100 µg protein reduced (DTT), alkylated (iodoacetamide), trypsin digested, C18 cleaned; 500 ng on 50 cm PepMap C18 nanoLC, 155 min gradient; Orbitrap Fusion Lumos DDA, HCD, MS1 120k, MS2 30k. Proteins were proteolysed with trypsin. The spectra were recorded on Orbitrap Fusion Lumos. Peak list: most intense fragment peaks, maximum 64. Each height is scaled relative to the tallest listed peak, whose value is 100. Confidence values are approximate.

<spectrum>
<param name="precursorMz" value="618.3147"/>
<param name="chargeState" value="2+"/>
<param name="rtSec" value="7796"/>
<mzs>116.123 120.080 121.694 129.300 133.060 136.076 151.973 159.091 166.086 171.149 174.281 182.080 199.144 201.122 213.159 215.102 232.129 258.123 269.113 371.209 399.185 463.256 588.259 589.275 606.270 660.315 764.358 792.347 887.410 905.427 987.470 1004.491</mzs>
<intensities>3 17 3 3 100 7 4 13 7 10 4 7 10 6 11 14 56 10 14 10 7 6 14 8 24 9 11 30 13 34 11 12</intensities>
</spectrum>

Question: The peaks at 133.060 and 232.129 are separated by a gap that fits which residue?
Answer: The gap comes to 99.069. The residue that fits is valine (V), residue mass 99.068.

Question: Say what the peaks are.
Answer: y1 at 133.06 | y2 at 232.13 | b6 at 606.27 | b7 at 792.35 | b8 at 905.43 | b9 at 1004.49 | y2-NH3 at 215.10 | b6-H2O at 588.26 | b8-H2O at 887.41 | int. VV-CO at 171.15 | int. VV at 199.14 | int. LV at 213.16 | int. WA at 258.12 | int. AWL at 371.21 | imm. F at 120.08 | imm. W at 159.09

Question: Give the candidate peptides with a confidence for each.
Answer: FGSGWAWLVVN 0.99

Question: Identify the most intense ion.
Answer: The identity of the m/z 133.060 peak is y1: the last residue (N), charge 1+.

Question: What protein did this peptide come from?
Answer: Superoxide dismutase [Mn/Fe] 1 (sodA, P0A0J1), residues 124 to 134.